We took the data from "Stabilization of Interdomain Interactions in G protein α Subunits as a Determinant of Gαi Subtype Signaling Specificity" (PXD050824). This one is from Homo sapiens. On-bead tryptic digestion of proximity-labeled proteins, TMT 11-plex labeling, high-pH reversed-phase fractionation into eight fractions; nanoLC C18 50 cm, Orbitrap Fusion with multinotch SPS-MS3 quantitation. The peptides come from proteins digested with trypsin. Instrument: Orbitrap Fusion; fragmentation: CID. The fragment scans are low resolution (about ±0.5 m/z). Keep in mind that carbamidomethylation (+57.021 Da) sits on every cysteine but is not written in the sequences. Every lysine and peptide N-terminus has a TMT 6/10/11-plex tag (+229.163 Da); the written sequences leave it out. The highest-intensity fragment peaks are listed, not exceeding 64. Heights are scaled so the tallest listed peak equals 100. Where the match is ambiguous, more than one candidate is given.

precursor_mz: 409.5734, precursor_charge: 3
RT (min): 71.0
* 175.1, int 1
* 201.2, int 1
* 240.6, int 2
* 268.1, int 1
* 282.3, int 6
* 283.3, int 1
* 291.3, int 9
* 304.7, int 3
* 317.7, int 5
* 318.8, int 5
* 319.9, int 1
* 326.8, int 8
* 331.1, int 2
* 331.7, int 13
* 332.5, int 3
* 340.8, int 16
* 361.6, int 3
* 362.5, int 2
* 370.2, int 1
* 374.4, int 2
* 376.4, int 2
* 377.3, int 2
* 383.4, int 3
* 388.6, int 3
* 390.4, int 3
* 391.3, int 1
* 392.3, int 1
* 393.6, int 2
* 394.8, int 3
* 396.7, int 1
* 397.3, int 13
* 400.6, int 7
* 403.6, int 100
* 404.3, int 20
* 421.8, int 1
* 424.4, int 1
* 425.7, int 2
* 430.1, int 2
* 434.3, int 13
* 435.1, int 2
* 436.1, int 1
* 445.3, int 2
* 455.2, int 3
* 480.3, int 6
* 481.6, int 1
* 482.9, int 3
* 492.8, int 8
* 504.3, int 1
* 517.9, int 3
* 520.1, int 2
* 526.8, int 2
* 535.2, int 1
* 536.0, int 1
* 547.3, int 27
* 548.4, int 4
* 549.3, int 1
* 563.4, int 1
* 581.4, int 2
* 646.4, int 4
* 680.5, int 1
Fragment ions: 434.3 y4+ | 547.3 y5+ +L | 646.4 y6+ +V | 480.3 b2+ +LH | 291.3 b3++ +T | 340.8 b4++ +V | 397.3 b5++ +L | 526.8 b8++ +GSD | 331.7 b4-H2O++ | 403.6 prec-H2O+++ | 435.1 y4+ isotope | 548.4 y5+ isotope
Hits:
* LHTVLGSDR	0.99
Molecular formula: C50[13C]4H92N15[15N]O16
Calculated mass: 1225.6982 Da
Precursor mass error: +0.2 ppm
Share of listed intensity explained: 61%
Cleavages seen: 5 of 8
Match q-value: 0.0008
From protein: ATP-binding cassette sub-family C member 5 (ABCC5, O15440)
Residues: 1388-1396
Species: Homo sapiens
Stretches of unproven order: L1-H2, G6-D8